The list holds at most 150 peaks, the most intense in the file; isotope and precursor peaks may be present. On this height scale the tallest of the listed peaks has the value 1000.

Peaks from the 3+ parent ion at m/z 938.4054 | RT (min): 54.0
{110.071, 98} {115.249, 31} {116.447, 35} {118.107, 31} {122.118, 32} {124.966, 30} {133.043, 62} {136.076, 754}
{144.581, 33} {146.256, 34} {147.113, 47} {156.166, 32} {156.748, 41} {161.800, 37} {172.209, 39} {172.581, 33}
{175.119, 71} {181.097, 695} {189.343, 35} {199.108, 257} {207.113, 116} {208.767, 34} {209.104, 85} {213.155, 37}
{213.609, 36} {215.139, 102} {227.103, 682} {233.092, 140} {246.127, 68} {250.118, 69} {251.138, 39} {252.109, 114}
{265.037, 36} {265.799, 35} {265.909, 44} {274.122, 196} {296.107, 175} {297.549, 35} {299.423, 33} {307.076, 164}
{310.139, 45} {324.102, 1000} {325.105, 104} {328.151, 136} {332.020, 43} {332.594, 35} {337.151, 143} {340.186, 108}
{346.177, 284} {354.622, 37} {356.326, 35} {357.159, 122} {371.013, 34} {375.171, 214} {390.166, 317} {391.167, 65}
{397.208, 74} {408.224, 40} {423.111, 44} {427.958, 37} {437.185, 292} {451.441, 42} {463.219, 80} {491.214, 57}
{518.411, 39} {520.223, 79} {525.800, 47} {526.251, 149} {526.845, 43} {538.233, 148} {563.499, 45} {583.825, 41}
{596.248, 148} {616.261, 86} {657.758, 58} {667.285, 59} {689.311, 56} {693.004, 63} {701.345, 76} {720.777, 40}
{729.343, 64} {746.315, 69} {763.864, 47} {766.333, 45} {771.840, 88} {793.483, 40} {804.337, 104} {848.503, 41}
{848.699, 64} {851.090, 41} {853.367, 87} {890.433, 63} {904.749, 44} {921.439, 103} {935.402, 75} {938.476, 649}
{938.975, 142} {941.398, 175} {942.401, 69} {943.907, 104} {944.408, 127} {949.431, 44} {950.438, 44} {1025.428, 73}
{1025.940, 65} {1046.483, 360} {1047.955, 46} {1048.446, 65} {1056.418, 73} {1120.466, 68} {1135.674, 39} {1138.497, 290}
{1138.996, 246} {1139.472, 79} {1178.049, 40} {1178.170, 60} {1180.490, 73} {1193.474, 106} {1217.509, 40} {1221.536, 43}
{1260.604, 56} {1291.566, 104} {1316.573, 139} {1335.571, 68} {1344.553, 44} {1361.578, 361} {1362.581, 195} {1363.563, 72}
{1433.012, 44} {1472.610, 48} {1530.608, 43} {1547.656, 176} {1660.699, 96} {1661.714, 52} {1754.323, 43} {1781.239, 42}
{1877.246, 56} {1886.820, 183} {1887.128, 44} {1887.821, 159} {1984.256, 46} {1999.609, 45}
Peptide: YC[Carbamidomethyl]LTPEYPELGEPAHN[Deamidated]HHAHNYY
Certainty: 99%
Modified residues: carbamidomethylation on C2 and deamidation on N16
Molecular formula: C127H169N33O39S
Monoisotopic mass: 2812.1976 Da
Precursor error: -1.2 ppm
Matched intensity: 62%
Cleavages seen: 15 of 22
Neutral mass: 2812.194 Da
Order taken from the database: Y1-C2, P5-E6, P8-E9, G11-E12, P13-A14, H20-Y22
Peak identities:
- 110.07: imm H
- 133.04: imm C(cam)
- 136.08: imm Y
- 181.10: TP-18 internal
- 199.11: TP internal
- 209.10: AH internal
- 215.14: LT internal
- 227.10: PE internal
- 246.13: C[Carbamidomethyl]L-28 internal
- 252.11: HN internal
- 274.12: C[Carbamidomethyl]L internal
- 296.11: a2
- 310.14: TPE-18 internal
- 324.10: b2
- 325.11: b2 iso1
- 328.15: TPE internal
- 340.19: PEL internal
- 357.16: C[Carbamidomethyl]LT-18 internal
- 375.17: C[Carbamidomethyl]LT internal
- 390.17: PEY internal
- 391.17: PEY internal iso1
- 397.21: PELG internal
- 437.19: b3
- 491.21: TPEY internal
- 520.22: b4-18
- 526.25: PELGE internal
- 538.23: b4
- 596.25: y4
- 616.26: PEYPE internal
- 667.29: y5
- 729.34: PEYPEL internal
- 746.32: b6-18
- 804.34: y6
- 935.40: y16-17^2
- 941.40: y7
- 942.40: y7 iso1
- 943.91: y16^2
- 944.41: y16^2 iso1
- 1025.43: y17^2
- 1056.42: y8
- 1138.50: y19^2
- 1139.00: y19^2 iso1
- 1180.49: y20-17^2
- 1193.47: y9
- 1316.57: b22^2
- 1344.55: y11-17
- 1361.58: y11
- 1362.58: y11 iso1
- 1472.61: y12-18
- 1530.61: y13-17
- 1547.66: y13
- 1660.70: y14
- 1661.71: y14 iso1
- 1886.82: y16
- 1887.82: y16 iso1

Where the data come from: Material from Homo sapiens was analysed. MS/MS fragmentation: HCD.